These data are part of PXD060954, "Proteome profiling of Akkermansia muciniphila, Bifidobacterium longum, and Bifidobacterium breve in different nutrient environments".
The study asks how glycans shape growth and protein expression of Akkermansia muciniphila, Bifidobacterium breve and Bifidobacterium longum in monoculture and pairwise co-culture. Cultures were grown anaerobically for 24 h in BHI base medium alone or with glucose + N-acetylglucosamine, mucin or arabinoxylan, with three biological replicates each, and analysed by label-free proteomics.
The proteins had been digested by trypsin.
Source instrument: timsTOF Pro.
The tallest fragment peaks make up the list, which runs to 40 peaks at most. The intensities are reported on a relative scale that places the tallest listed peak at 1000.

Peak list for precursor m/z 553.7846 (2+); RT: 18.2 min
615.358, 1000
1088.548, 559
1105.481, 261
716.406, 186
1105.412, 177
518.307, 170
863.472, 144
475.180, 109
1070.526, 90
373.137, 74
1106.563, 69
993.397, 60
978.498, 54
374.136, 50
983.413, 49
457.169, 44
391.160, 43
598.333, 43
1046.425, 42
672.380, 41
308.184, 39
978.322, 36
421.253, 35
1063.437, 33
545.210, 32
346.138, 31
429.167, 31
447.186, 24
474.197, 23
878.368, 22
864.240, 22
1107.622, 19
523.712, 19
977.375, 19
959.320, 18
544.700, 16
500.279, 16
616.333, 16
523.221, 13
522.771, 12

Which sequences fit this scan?
1. QDFTPPFVR (99%)

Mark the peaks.
y5++	308.18
b3-NH3+	374.14
b3+	391.16
y3+	421.25
b4-H2O+	474.20
b4-NH3+	475.18
y4+	518.31
y5-NH3+	598.33
y5+	615.36
y6+	716.41
y7+	863.47
y8+	978.50
precursor+	1106.56

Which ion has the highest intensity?
Peak at m/z 615.358, assigned y5+: the last 5 residues (PPFVR), charge 1+.

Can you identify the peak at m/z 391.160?
At m/z 391.160: b3+, corresponding to the first 3 residues (QDF), charge 1+.